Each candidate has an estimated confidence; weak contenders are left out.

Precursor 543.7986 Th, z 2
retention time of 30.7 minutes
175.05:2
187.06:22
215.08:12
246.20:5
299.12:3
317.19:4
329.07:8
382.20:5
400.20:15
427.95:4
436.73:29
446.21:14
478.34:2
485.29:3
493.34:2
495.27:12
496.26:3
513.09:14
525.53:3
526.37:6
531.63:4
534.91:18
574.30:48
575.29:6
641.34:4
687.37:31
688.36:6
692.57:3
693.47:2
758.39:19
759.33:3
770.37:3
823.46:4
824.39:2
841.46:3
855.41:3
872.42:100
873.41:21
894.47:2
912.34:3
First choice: TINAIQEAAR 0.99
Monoisotopic mass: 1085.5829 Da; Precursor error: -0.3 ppm; Share of listed intensity explained: 91%; Bond coverage: 9 of 9
Ion assignments:
| m/z | ion |
|---|---|
| 175.05 | y1 |
| 187.06 | a2 |
| 215.08 | b2 |
| 246.20 | y2 |
| 299.12 | y3-18 |
| 317.19 | y3 |
| 329.07 | b3 |
| 382.20 | b4-18 |
| 400.20 | b4 |
| 436.73 | y8^2 |
| 446.21 | y4 |
| 485.29 | a5 |
| 493.34 | y9^2 |
| 495.27 | b5-18 |
| 534.91 | precursor-18^2 |
| 574.30 | y5 |
| 575.29 | y5 iso1 |
| 641.34 | b6 |
| 687.37 | y6 |
| 688.36 | y6 iso1 |
| 758.39 | y7 |
| 759.33 | y7 iso1 |
| 770.37 | b7 |
| 823.46 | b8-18 |
| 841.46 | b8 |
| 855.41 | y8-17 |
| 872.42 | y8 |
| 873.41 | y8 iso1 |
| 894.47 | b9-18 |
| 912.34 | b9 |

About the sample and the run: The peptides come from proteins digested with trypsin. Acquisition details: instrument LTQ Orbitrap Velos, fragmentation CID. Expect fragment mass errors of up to 0.5 m/z.